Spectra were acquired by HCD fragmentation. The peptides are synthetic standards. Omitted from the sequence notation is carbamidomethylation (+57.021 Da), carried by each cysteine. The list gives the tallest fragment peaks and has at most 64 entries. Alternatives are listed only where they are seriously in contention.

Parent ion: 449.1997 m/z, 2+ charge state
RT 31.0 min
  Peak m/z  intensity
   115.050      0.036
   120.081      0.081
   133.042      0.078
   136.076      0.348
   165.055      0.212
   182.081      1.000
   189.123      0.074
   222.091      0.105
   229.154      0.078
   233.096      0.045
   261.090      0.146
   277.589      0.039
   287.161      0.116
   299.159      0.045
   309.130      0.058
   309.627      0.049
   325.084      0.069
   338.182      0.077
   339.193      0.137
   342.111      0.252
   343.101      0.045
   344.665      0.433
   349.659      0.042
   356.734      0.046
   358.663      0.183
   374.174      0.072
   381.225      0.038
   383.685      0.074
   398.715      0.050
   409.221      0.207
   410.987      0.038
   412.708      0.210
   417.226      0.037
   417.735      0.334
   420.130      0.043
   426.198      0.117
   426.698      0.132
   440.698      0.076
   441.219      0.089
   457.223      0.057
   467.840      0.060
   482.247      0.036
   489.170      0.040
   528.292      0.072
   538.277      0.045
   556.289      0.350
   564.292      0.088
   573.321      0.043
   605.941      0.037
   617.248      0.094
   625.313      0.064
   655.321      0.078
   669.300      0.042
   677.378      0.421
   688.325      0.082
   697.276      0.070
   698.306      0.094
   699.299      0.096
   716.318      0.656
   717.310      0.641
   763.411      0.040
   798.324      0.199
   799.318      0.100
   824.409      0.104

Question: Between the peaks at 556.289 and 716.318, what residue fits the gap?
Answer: Subtraction gives 160.029, which matches the residue mass of cysteine (C) with carbamidomethylation (160.031).

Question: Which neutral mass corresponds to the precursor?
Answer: 896.385 Da [(m/z − 1.00728) × 2].

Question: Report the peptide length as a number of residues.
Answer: Peptide length = 7 residues.

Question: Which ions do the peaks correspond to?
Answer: y1 +Y (182.081); y2 +C (342.111); y5 +HAF (697.276); y6 +T (798.324); b3 +VTH (338.182); b4 +A (409.221); b5 +F (556.289); b6 +C (716.318); b6^2 (358.663); b5-H2O (538.277); b6-H2O (698.306); b6-H2O^2 (349.659); a4 (381.225); a5 (528.292); a6 (688.325); F immonium (120.081); C(cam) immonium (133.042); Y immonium (136.076)

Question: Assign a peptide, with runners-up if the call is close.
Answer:
* VTHAFCY (0.99)

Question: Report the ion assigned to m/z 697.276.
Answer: The ion observed at m/z 697.276 is y5. It represents the last 5 residues (HAFCY), charge 1+.

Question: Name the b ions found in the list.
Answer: b3, b4, b5 and b6.